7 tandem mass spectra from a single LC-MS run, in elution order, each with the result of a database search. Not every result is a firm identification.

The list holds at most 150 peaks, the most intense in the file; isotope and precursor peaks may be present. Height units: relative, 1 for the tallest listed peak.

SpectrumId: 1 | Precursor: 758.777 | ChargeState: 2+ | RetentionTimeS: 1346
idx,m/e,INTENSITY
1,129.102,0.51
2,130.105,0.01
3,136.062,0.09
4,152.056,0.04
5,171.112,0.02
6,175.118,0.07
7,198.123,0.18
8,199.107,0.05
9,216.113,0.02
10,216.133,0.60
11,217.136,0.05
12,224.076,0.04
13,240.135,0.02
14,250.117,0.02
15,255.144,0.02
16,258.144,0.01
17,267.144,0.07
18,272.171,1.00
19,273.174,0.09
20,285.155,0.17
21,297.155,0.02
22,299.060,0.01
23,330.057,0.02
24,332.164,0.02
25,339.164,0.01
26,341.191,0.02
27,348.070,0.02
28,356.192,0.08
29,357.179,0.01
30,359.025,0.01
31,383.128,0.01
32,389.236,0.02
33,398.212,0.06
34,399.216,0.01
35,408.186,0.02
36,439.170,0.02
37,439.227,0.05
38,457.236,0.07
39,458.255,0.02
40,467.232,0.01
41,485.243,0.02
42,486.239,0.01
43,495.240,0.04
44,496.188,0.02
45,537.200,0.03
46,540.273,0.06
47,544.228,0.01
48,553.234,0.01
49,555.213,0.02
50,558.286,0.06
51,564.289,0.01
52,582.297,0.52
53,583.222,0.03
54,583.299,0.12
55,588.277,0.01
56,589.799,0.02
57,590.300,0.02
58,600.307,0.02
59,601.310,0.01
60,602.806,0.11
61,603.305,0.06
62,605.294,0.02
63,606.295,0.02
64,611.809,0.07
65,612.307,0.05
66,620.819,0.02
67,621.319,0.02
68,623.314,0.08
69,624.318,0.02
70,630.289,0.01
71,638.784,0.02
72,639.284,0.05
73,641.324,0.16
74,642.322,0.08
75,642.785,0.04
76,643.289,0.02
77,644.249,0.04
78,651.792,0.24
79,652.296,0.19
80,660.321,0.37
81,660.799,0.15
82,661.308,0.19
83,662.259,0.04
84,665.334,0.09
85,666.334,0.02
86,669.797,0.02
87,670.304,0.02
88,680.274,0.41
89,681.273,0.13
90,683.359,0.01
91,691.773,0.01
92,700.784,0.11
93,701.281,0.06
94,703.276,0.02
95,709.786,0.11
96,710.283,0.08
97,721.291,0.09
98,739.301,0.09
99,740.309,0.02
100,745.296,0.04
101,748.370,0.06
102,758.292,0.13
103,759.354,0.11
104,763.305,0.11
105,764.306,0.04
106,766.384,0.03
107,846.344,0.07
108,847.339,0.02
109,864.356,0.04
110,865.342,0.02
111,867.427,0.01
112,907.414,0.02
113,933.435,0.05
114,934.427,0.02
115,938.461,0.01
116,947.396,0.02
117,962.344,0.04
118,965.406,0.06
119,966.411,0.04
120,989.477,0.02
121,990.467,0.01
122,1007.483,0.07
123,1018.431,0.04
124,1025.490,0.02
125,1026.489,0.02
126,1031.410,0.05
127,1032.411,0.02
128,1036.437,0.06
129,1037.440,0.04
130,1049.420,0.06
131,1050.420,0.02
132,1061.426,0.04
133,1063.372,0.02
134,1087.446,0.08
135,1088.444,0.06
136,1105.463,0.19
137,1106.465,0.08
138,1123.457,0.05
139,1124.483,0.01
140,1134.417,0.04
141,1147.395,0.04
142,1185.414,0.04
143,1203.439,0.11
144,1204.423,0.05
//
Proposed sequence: SKS[Phospho]ATTT[Phospho]PSGS[Phospho]PR, good, 95%
Mods: phosphorylation on S3, phosphorylation on T7 and phosphorylation on S11
Monoisotopic mass: 1515.5409 Da
Matched intensity: 47%
Bond coverage: 10 of 12
Ions assigned:
- 272.171: y2
- 216.133: b2
- 582.297: y6-98
- 680.274: y6
- 198.123: b2-18
- 285.155: b3-98
- 681.273: y6 M+1
- 583.299: y6-98 M+1
- 1203.439: y11-98
- 763.305: y7-98
- 709.786: precursor-98^2
- 739.301: b7-98
- 273.174: y2 M+1
- 710.283: precursor-98^2 M+1
- 356.192: b4-98
- 175.118: y1
- 457.236: b5-98
- 965.406: y9-98
- 558.286: b6-98
- 398.212: y4-98
- 1036.437: y10-98
- 199.107: b2-17
- 217.136: b2 M+1
- 662.259: y6-18
- 764.306: y7-98 M+1
- 1147.395: b11-98
- 1134.417: y10
- 1037.440: y10-98 M+1
- 864.356: y8-98
- 966.411: y9-98 M+1
- 537.200: b5-18
- 583.222: y5
- 496.188: y4
- 255.144: y2-17
- 439.170: y3
- 1063.372: y9
- 341.191: y3-98
- 555.213: b5
- 740.309: b7-98 M+1
- 485.243: y5-98
- 383.128: b3
- 399.216: y4-98 M+1

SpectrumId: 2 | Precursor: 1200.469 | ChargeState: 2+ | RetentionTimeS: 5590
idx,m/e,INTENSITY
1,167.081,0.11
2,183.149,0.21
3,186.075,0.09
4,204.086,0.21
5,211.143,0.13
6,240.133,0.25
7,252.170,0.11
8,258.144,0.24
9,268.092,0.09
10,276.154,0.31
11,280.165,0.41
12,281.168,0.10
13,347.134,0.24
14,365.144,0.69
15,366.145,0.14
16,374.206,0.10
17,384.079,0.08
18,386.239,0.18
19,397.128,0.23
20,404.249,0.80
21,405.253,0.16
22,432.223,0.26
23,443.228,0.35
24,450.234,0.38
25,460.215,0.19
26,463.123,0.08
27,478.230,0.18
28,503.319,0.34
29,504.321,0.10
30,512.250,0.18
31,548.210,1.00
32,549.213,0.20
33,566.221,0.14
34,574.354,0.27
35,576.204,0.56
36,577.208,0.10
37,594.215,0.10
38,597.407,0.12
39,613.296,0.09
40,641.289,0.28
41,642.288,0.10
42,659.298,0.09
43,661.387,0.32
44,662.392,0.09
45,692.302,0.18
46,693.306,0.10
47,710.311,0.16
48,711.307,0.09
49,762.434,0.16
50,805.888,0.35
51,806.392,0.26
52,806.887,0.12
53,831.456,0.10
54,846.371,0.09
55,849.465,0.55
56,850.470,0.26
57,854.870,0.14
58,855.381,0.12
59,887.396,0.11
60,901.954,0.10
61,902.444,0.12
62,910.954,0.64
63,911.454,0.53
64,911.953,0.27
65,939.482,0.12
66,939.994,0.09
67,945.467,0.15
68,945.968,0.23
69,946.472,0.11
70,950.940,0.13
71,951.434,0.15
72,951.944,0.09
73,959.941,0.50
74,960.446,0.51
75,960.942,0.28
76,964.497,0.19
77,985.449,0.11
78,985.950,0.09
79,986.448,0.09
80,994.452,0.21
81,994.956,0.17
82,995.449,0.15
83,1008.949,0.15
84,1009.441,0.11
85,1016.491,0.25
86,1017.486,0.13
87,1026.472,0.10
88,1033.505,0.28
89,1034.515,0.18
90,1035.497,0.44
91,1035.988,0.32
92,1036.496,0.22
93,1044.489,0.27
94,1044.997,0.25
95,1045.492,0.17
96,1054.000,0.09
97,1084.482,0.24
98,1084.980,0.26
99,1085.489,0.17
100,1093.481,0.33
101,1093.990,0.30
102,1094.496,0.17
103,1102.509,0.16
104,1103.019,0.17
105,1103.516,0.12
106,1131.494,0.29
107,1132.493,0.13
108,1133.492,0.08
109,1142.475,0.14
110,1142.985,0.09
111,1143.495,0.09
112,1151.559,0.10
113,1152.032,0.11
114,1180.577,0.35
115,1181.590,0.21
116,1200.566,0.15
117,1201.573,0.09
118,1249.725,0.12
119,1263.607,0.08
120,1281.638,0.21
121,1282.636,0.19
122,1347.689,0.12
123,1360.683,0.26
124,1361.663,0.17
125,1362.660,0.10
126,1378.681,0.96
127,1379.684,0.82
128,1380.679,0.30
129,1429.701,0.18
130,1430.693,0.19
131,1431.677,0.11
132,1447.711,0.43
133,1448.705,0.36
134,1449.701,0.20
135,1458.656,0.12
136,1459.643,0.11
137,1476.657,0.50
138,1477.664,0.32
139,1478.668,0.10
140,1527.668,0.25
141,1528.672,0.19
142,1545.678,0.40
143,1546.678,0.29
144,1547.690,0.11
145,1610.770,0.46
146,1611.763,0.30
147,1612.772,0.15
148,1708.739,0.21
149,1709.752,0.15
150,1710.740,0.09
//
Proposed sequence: ESS[Phospho]PLYS[Phospho]PTFS[Phospho]DSTSAVKEK, fair, 65% / ES[Phospho]SPLYS[Phospho]PTFS[Phospho]DSTSAVKEK, speculative, 30%
Ions assigned (top candidate):
- 1378.681: y13-98
- 1379.684: y13-98 M+1
- 404.249: y3
- 576.204: b5-18
- 849.465: y8
- 960.446: y17-98^2 M+1
- 959.941: y17-98^2
- 1476.657: y13
- 1545.678: y14-98
- 1180.577: y11-98
- 503.319: y4
- 1477.664: y13 M+1
- 661.387: y6
- 276.154: y2
- 1380.679: y13-98 M+2
- 1546.678: y14-98 M+1
- 1131.494: y10
- 960.942: y17-98^2 M+2
- 1033.505: y10-98
- 574.354: y5
- 850.470: y8 M+1
- 258.144: y2-18
- 1281.638: y12-98
- 1181.590: y11-98 M+1
- 1708.739: y15-98
- 1282.636: y12-98 M+1
- 964.497: y9
- 386.239: y3-18
- 1034.515: y10-98 M+1
- 762.434: y7
- 405.253: y3 M+1
- 1709.752: y15-98 M+1
- 854.870: y15-98^2
- 566.221: a5
- 1132.493: y10 M+1
- 1458.656: y13-18
- 1547.690: y14-98 M+2
- 374.206: int PLY
- 577.208: b5-18 M+1
- 504.321: y4 M+1
- 594.215: b5
- 1478.668: y13 M+2
- 831.456: y8-18
- 662.392: y6 M+1
- 659.298: b6-98
- 463.123: b4-18
- 1133.492: y10 M+2
- 384.079: b3

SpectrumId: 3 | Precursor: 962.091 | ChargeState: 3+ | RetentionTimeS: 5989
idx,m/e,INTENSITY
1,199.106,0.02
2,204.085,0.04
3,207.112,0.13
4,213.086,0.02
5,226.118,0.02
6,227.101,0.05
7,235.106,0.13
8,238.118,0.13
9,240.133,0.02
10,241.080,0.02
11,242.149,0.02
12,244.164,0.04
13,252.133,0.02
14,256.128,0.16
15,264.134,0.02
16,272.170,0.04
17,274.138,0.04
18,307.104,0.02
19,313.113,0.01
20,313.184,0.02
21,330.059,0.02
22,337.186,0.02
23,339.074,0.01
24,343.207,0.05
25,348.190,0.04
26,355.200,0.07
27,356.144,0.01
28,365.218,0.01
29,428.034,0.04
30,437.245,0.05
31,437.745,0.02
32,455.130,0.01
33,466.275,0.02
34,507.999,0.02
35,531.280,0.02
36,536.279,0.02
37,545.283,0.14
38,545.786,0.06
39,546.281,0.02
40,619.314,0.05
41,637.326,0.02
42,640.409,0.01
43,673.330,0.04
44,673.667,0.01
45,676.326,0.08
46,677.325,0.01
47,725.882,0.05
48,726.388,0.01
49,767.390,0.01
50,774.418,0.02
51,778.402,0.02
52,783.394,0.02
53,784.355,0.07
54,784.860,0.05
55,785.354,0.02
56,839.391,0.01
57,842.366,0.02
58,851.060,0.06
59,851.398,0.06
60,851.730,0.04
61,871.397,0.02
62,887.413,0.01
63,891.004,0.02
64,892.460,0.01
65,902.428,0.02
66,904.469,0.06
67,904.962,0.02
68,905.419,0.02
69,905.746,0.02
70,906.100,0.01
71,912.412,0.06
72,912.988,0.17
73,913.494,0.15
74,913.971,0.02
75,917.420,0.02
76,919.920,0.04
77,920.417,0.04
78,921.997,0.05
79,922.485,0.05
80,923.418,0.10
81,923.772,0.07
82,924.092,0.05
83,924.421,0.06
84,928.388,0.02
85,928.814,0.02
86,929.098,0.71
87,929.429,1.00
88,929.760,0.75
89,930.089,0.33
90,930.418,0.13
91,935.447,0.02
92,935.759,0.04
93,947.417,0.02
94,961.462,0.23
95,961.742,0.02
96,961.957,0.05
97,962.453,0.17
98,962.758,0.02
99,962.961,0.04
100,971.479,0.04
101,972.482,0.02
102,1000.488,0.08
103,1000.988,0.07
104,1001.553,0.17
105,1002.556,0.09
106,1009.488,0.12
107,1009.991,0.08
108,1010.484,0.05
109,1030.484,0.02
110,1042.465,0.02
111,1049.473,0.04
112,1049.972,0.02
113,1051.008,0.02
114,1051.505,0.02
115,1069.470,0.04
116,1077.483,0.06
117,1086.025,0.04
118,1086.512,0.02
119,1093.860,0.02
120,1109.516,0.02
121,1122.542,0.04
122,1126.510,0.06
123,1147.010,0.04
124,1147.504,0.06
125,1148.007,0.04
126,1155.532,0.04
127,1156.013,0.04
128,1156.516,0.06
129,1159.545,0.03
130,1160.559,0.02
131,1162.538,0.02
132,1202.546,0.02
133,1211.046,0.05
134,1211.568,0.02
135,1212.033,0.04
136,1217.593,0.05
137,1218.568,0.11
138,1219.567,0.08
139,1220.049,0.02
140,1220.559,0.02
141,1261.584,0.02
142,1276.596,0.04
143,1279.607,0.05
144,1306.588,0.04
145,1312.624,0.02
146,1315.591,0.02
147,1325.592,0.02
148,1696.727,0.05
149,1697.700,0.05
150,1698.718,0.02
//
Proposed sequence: AYLQGVAEDRDYMS[Phospho]DSEVSSTRPAR via the M+1 peak, fair, 80% / AYLQGVAEDRDYMSDS[Phospho]EVSSTRPAR via the M+1 peak, speculative, 10%
Ions assigned (top candidate):
- 929.429: precursor-98^3 M+1
- 929.760: precursor-98^3 M+2
- 929.098: precursor-98^3
- 930.089: precursor-98^3 M+3
- 256.128: int VSS-18
- 545.283: y10^2
- 235.106: b2
- 207.112: a2
- 1218.568: b11
- 1219.567: b11 M+1
- 784.355: y14-98^2
- 545.786: y10^2 M+1
- 784.860: y14-98^2 M+1
- 1696.727: b15-98
- 343.207: y3
- 437.245: y8^2
- 348.190: b3
- 920.417: y16-98^2 M+1
- 274.138: int VSS
- 919.920: y16-98^2
- 1086.512: b10-17
- 437.745: y8^2 M+1
- 536.279: y10-18^2
- 774.418: y7

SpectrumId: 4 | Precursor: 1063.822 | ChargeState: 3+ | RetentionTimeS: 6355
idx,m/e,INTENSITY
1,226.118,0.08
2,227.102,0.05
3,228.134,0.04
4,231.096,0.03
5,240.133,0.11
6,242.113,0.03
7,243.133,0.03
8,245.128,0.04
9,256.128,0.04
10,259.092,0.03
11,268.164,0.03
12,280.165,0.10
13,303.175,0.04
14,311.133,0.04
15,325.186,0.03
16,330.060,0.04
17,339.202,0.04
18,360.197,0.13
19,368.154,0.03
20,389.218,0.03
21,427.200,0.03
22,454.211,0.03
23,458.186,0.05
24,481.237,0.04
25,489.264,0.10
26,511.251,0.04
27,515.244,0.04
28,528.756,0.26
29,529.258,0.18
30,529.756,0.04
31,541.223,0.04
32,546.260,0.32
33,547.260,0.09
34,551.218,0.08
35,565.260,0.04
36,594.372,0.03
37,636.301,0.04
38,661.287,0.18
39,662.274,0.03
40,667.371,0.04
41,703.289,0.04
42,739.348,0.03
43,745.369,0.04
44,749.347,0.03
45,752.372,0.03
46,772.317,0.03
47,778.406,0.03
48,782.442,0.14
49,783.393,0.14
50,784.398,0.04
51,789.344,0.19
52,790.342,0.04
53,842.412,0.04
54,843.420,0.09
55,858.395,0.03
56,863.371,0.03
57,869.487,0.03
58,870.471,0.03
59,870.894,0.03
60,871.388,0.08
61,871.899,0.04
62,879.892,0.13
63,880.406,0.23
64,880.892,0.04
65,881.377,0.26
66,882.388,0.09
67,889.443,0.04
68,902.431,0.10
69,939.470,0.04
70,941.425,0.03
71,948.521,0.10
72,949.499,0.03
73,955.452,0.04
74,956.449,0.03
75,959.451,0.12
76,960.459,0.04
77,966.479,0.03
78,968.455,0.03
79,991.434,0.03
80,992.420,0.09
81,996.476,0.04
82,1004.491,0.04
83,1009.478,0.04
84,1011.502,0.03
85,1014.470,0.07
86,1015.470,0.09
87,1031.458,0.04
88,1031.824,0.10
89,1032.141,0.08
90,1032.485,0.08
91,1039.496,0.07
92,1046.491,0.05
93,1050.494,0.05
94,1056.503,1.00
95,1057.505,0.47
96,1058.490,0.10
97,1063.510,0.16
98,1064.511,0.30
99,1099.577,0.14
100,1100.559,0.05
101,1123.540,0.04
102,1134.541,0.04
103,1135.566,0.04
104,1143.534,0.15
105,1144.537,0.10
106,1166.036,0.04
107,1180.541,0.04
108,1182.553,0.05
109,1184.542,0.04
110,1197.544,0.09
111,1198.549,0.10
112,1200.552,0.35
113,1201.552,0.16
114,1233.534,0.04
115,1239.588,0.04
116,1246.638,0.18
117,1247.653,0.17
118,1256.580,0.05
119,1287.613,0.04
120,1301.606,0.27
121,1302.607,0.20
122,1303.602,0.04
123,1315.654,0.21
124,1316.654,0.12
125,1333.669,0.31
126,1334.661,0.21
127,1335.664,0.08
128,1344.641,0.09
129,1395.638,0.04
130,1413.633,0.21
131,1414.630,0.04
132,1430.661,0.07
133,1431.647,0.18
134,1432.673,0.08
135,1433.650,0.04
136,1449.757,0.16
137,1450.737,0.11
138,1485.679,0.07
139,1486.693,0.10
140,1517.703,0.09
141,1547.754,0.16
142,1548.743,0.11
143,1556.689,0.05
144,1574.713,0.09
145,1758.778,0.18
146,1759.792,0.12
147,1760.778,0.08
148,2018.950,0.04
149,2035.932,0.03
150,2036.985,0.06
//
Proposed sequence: TTLSRLQS[Phospho]TEFSPSGSETGSPGLQN[Deamidated]GEGQR, good, 90%
Mods: phosphorylation on S8 and deamidation on N25
Monoisotopic mass: 3188.4259 Da
Matched intensity: 58%
Bond coverage: 18 of 29
Taxon: Macaca mulatta
Ions assigned:
- 1056.503: y10
- 1057.505: y10 M+1
- 1200.552: y12
- 546.260: y5
- 1333.669: b12-98
- 1301.606: y13
- 528.756: y10^2
- 880.406: b16^2
- 1334.661: b12-98 M+1
- 1413.633: b12-18
- 1302.607: y13 M+1
- 789.344: y7
- 529.258: y10^2 M+1
- 1246.638: b11-98
- 1758.778: y18
- 661.287: y6
- 1431.647: b12
- 1201.552: y12 M+1
- 1143.534: y11
- 782.442: b7-18
- 1099.577: b10-98
- 879.892: y18^2
- 360.197: y3
- 959.451: y9
- 1759.792: y18 M+1
- 280.165: b5^2
- 1144.537: y11 M+1
- 1198.549: b10 M+1
- 902.431: y8
- 1197.544: b10
- 1574.713: y16
- 1517.703: y15
- 547.260: y5 M+1
- 871.388: b16-18^2
- 1335.664: b12-98 M+2
- 1485.679: y28-17^2
- 1430.661: y14
- 1039.496: y10-17
- 458.186: int PSGSE
- 1050.494: b9-18
- 1256.580: b24-17^2
- 1182.553: y12-18
- 1556.689: y16-18
- 1414.630: b12-18 M+1
- 960.459: y9 M+1
- 790.342: y7 M+1
- 511.251: int PGLQN[Deamidated]
- 529.756: y10^2 M+2
- 1303.602: y13 M+2
- 303.175: y2
- 1180.541: b10-17
- 245.128: y4^2
- 869.487: b8-98
- 242.113: int PSG
- 772.317: y7-17
- 2035.932: b20-98
- 941.425: y9-18
- 231.096: int TE
- 268.164: int PGL
- 870.894: y18-18^2

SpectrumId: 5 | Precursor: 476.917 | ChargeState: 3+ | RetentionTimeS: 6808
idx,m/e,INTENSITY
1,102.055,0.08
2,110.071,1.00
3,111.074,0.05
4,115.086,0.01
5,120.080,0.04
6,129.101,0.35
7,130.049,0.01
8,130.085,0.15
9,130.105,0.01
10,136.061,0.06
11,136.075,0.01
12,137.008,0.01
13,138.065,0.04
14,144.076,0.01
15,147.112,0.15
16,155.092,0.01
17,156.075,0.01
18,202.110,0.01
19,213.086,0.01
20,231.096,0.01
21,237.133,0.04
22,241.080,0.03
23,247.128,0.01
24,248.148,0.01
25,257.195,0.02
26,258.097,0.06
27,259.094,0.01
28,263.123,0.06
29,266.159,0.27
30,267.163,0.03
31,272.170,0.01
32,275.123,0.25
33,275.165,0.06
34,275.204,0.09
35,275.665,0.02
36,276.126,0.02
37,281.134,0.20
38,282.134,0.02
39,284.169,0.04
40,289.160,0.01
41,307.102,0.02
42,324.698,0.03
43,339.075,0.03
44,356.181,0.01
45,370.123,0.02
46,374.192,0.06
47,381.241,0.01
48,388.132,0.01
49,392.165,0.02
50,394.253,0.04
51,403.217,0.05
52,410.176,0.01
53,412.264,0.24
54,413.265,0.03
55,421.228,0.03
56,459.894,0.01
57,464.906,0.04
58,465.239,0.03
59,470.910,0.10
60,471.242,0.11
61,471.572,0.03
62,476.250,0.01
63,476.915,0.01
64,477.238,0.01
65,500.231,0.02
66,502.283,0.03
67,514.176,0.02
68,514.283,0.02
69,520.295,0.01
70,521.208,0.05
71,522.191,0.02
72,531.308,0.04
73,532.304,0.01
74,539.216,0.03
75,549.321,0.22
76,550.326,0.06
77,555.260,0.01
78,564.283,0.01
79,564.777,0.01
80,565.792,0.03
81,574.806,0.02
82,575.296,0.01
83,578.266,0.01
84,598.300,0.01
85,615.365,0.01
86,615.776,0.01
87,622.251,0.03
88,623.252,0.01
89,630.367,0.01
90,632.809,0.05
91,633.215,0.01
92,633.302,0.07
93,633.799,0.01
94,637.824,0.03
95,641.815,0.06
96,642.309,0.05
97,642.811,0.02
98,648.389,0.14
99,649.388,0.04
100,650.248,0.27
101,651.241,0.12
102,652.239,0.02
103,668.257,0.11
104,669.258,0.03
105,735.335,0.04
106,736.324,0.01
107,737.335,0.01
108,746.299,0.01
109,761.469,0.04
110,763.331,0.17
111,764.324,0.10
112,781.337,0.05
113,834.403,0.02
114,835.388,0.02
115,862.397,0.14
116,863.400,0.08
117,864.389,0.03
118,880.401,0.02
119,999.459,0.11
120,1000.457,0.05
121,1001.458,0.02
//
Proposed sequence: TNEDHALVHKHK, tentative, 50% / TNEDHLAVHKHK, speculative, 20%
Ions assigned (top candidate):
- 110.071: immonium H
- 129.101: y1-18
- 266.159: y2-18
- 650.248: b6-18
- 412.264: y3
- 549.321: y4
- 763.331: b7-18
- 130.085: y1-17
- 147.112: y1
- 648.389: y5
- 862.397: b8-18
- 668.257: b6
- 471.242: precursor-17^3
- 999.459: b9-18
- 470.910: precursor-18^3
- 764.324: b7-17
- 863.400: b8-18 M+1
- 102.055: immonium E
- 633.302: b11-17^2
- 550.326: y4 M+1
- 641.815: b11^2
- 275.165: y4^2
- 1000.457: b9-18 M+1
- 632.809: b11-18^2
- 781.337: b7
- 403.217: int HKH
- 111.074: immonium H M+1
- 761.469: y6
- 531.308: y4-18
- 394.253: y3-18
- 649.388: y5 M+1
- 284.169: y2
- 237.133: int VH
- 413.265: y3 M+1
- 324.698: y5^2
- 502.283: int VHKH
- 669.258: b6 M+1
- 267.163: y2-18 M+1
- 471.572: precursor-17^3 M+1
- 880.401: b8
- 500.231: b9-18^2
- 275.665: y4^2 M+1
- 1001.458: b9-18 M+2
- 633.799: b11-17^2 M+1
- 476.915: precursor^3
- 381.241: y6^2
- 564.777: b10-17^2
- 564.283: b10-18^2
- 130.105: y1-18 M+1

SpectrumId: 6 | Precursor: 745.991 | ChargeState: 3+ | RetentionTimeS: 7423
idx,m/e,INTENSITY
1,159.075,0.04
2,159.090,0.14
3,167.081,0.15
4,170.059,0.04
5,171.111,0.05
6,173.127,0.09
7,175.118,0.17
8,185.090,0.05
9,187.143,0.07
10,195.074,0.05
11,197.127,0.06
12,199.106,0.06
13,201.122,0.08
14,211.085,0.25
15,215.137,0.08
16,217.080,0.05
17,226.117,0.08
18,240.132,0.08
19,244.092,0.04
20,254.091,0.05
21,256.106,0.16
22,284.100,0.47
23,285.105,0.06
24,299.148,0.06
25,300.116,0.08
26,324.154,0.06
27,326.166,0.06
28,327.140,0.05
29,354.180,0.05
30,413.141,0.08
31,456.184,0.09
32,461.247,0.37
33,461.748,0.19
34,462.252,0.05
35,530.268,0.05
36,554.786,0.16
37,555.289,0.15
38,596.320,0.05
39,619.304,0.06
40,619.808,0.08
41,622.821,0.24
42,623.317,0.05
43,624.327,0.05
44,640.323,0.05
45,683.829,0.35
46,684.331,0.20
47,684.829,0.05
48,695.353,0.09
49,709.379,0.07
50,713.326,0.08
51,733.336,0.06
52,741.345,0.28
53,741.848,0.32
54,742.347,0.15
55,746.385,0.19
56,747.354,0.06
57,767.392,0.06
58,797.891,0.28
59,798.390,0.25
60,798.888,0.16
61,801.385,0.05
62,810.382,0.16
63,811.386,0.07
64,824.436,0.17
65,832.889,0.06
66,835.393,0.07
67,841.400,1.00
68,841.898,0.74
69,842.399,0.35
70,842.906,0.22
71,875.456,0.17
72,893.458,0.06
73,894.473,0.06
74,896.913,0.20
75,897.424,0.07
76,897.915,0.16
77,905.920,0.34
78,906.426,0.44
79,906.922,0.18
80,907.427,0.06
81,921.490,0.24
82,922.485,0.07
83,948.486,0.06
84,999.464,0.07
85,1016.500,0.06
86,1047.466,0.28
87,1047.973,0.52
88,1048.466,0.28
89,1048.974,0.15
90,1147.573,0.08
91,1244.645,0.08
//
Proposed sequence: AS[Phospho]WESLDEEWRAPQAHSR via the M+1 peak, firm, 98%
Mods: phosphorylation on S2
Monoisotopic mass: 2233.9542 Da
Matched intensity: 49%
Bond coverage: 9 of 17
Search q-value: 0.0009
Ions assigned:
- 841.400: y14^2
- 841.898: y14^2 M+1
- 906.426: y15^2 M+1
- 842.399: y14^2 M+2
- 683.829: y11^2
- 905.920: y15^2
- 741.848: y12^2 M+1
- 741.345: y12^2
- 797.891: y13^2
- 798.390: y13^2 M+1
- 842.906: y14^2 M+3
- 684.331: y11^2 M+1
- 896.913: y15-18^2
- 906.922: y15^2 M+2
- 175.118: y1
- 798.888: y13^2 M+2
- 554.786: y9^2
- 555.289: y9^2 M+1
- 742.347: y12^2 M+2
- 159.090: immonium W
- 456.184: b4-98
- 695.353: y6
- 619.808: y10^2 M+1
- 907.427: y15^2 M+3
- 619.304: y10^2
- 832.889: y14-17^2
- 684.829: y11^2 M+2
- 327.140: b3-98

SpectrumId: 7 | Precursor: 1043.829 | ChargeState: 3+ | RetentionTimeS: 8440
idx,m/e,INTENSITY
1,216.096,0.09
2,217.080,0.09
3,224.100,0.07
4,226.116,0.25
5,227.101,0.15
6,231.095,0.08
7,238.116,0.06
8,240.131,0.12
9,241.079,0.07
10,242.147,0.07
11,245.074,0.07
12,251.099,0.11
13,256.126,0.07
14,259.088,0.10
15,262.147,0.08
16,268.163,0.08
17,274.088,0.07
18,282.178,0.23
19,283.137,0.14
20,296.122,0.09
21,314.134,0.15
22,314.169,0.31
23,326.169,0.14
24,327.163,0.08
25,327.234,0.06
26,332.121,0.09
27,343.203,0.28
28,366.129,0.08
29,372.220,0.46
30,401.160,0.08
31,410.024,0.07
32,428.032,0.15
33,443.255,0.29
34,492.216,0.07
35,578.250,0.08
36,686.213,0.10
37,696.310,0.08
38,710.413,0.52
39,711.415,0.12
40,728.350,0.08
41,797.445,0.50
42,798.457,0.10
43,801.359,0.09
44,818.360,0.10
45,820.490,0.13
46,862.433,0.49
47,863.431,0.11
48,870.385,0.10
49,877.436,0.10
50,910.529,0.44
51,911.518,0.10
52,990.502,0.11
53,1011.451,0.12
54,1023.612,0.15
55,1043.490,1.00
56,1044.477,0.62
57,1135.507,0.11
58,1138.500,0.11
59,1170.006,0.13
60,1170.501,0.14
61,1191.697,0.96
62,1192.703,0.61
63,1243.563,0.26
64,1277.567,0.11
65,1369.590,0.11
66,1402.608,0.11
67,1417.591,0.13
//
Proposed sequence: NSFSFSDEKLNS[Phospho]PTDSTPALLSPAVAPQK via the M+1 peak, tentative, 40% / N[Deamidated]S[Phospho]FSFSDEKLNSPTDSTPALLSPAVAPQK, speculative, 15% / NSFS[Phospho]FSDEKLNSPTDSTPALLSPAVAPQK via the M+1 peak, speculative, 10% / NSFSFSDEKLNSPTDST[Phospho]PALLSPAVAPQK via the M+1 peak, speculative, 5%
Ions assigned (top candidate):
- 1043.490: precursor^3
- 1191.697: y12
- 1192.703: y12 M+1
- 710.413: y7
- 797.445: y8
- 372.220: y3
- 910.529: y9
- 443.255: y4
- 282.178: int PAL
- 314.134: int PTD
- 1023.612: y10
- 711.415: y7 M+1
- 1138.500: b10-17
- 332.121: b3-17
- 296.122: int PTD-18
- 401.160: int PTDS
- 268.163: int PAV
- 242.147: int AVA
- 256.126: int SPA
- 238.116: int SPA-18

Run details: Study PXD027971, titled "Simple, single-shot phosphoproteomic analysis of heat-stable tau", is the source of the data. The study's record names Macaca mulatta and Rattus norvegicus. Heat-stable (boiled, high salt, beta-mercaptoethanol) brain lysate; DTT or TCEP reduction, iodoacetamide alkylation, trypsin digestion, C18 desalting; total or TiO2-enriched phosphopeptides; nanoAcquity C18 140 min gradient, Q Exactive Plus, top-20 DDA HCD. Conditions of this sample: material: dorsolateral prefrontal cortex; time: 25.3 years of age; age group: aged; extract: heat-stable fraction, TiO2 phosphopeptide enrichment. Protein cleavage by trypsin.